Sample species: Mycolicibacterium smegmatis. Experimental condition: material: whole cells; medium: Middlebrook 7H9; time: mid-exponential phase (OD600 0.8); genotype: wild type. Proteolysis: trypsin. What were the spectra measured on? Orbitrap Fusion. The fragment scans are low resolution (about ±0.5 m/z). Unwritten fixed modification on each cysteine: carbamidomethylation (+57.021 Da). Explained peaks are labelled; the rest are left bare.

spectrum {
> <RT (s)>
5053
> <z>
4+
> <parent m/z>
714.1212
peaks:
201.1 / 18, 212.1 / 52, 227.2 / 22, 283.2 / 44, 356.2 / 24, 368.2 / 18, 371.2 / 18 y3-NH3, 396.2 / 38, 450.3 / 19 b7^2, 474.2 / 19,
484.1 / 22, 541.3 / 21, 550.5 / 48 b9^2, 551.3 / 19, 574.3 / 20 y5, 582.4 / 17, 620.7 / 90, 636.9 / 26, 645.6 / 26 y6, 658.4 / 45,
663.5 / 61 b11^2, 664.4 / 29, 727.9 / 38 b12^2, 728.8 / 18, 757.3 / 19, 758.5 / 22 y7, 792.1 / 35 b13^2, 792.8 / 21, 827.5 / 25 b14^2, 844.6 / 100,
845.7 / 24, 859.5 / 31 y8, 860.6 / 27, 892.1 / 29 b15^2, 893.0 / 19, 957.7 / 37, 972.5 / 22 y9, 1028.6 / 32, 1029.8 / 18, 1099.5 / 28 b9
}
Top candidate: HFLRDDDLSPEEQAEVLTLAADLKK 0.99
Modified residues: none; Formula: C125H201N33O43; Calculated mass: 2852.4556 Da; Precursor mass error: +0.0 ppm; Intensity explained: 34%; Cleavages seen: 12 of 24; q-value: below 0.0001; Organism: Mycolicibacterium smegmatis; Neutral mass: 2852.456 Da